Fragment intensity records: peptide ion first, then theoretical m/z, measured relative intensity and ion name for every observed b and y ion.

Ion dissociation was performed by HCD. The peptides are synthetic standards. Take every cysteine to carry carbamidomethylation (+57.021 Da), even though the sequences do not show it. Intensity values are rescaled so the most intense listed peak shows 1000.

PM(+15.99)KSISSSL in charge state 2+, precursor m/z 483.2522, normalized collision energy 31
132.102 [790](y1) 219.134 [1000](y2) 245.095 [320](b2) 373.190 [180](b3) 374.189 [120](b7^2+)
417.705 [150](b8^2+) 460.222 [130](b4) 573.307 [150](b5) 660.339 [150](b6) 721.409 [170](y7)
747.371 [210](b7) 834.403 [150](b8) 868.444 [190](y8)

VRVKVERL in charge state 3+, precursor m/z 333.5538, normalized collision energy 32
132.102 [48](y1) 256.177 [798](b2) 288.203 [417](y2) 291.708 [119](b5^2+) 322.708 [36](y5^2+)
355.245 [155](b3) 417.246 [1000](y3) 450.293 [179](y7^2+) 483.340 [512](b4) 516.314 [917](y4)
644.409 [107](y5) 743.477 [36](y6)

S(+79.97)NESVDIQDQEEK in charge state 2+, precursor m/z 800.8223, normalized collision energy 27
147.113 [60](y1) 276.155 [80](y2) 282.049 [100](b2) 405.198 [80](y3) 411.091 [200](b3)
498.123 [50](b4) 533.257 [120](y4) 552.264 [10](y9^2+) 595.780 [10](y10^2+) 648.284 [300](y5)
660.302 [40](y11^2+) 712.219 [20](b6) 776.342 [520](y6) 825.303 [10](b7) 889.426 [270](y7)
953.361 [10](b8) 1004.453 [1000](y8) 1103.521 [310](y9) 1190.554 [550](y10) 1319.596 [50](y11)

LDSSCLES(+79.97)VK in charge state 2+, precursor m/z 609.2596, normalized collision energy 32
147.113 [570](y1) 229.118 [1000](b2) 246.181 [110](y2) 316.150 [170](b3) 413.180 [260](y3)
542.222 [60](y4) 655.306 [170](y5) 815.337 [130](y6) 902.369 [260](y7) 989.401 [600](y8)
1104.428 [410](y9)

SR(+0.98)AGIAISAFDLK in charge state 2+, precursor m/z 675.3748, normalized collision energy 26
147.113 [40](y1) 245.124 [510](b2) 260.197 [90](y2) 316.162 [350](b3) 373.183 [110](b4)
375.224 [60](y3) 486.267 [100](b5) 553.316 [50](y11^2+) 557.304 [40](b6) 593.329 [100](y5)
631.859 [20](y12^2+) 670.388 [20](b7) 680.361 [430](y6) 793.445 [380](y7) 864.483 [1000](y8)
977.567 [130](y9) 1034.588 [490](y10) 1090.553 [10](b11) 1105.625 [780](y11)

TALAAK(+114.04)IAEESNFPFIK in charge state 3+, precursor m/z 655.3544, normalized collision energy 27
147.113 [290](y1) 173.092 [1000](b2) 260.197 [130](y2) 286.176 [460](b3) 357.213 [180](b4)
426.734 [70](y7^2+) 428.250 [100](b5) 504.318 [770](y4) 651.386 [260](y5) 670.388 [80](b6)
765.429 [240](y6) 768.906 [370](y12^2+) 783.472 [150](b7) 804.425 [590](y13^2+) 839.944 [690](y14^2+)
852.461 [540](y7) 852.933 [230](b15^2+) 896.486 [930](y15^2+) 932.004 [160](y16^2+) 981.504 [460](y8)
1110.547 [370](y9) 1181.584 [710](y10) 1294.668 [360](y11)

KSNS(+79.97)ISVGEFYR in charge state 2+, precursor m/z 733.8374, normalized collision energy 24
175.119 [160](y1) 216.134 [160](b2) 330.177 [100](b3) 338.182 [90](y2) 485.251 [250](y3)
497.176 [40](b4) 610.260 [80](b5) 614.293 [90](y4) 626.274 [20](y10^2+) 669.790 [80](y11^2+)
671.315 [610](y5) 697.292 [90](b6) 770.383 [270](y6) 796.360 [150](b7) 853.382 [20](b8)
857.415 [1000](y7) 970.499 [350](y8) 982.424 [110](b9) 1137.498 [70](y9) 1251.541 [80](y10)
1292.556 [40](b11) 1338.573 [210](y11)

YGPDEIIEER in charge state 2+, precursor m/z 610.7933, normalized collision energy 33
175.119 [220](y1) 221.092 [120](b2) 304.162 [230](y2) 318.145 [10](b3) 433.204 [350](y3)
500.751 [770](y8^2+) 529.262 [130](y9^2+) 546.288 [1000](y4) 562.214 [40](b5) 659.372 [680](y5)
675.298 [10](b6) 788.415 [550](y6) 903.442 [620](y7) 1000.495 [250](y8) 1057.516 [370](y9)

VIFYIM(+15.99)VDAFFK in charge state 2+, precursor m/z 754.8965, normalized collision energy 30
147.113 [110](y1) 213.160 [1000](b2) 294.181 [190](y2) 360.228 [410](b3) 437.212 [20](y7^2+)
441.250 [150](y3) 493.754 [210](y8^2+) 512.287 [300](y4) 523.292 [110](b4) 575.286 [90](y9^2+)
627.314 [290](y5) 648.820 [100](y10^2+) 726.382 [370](y6) 783.411 [10](b6) 873.417 [710](y7)
986.502 [730](y8) 1149.565 [470](y9) 1296.633 [610](y10) 1409.717 [30](y11)

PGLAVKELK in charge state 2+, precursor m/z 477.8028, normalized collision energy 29
147.113 [730](y1) 155.081 [810](b2) 260.197 [1000](y2) 268.166 [550](b3) 339.203 [460](b4)
344.224 [30](y6^2+) 389.239 [170](y3) 400.766 [220](y7^2+) 404.750 [70](b8^2+) 429.276 [390](y8^2+)
438.271 [250](b5) 517.334 [310](y4) 566.366 [80](b6) 616.403 [440](y5) 687.440 [810](y6)
695.409 [430](b7) 800.524 [350](y7) 808.493 [250](b8) 857.545 [830](y8)

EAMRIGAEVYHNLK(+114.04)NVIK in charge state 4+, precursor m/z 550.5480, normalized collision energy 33
147.113 [560](y1) 201.087 [200](b2) 260.197 [450](y2) 359.265 [120](y3) 471.790 [50](y7^2+)
473.308 [330](y4) 540.320 [830](y8^2+) 621.851 [1000](y9^2+) 623.355 [500](y15^3+) 629.306 [50](b11^2+)
647.332 [150](b16^3+) 658.334 [90](b6) 667.035 [680](y16^3+) 671.385 [1000](y10^2+) 686.327 [60](b12^2+)
690.714 [380](y17^3+) 715.446 [330](y5) 735.907 [870](y11^2+) 771.425 [650](y12^2+) 799.936 [820](y13^2+)
828.530 [270](y6) 942.573 [670](y7) 1079.632 [320](y8) 1242.695 [150](y9)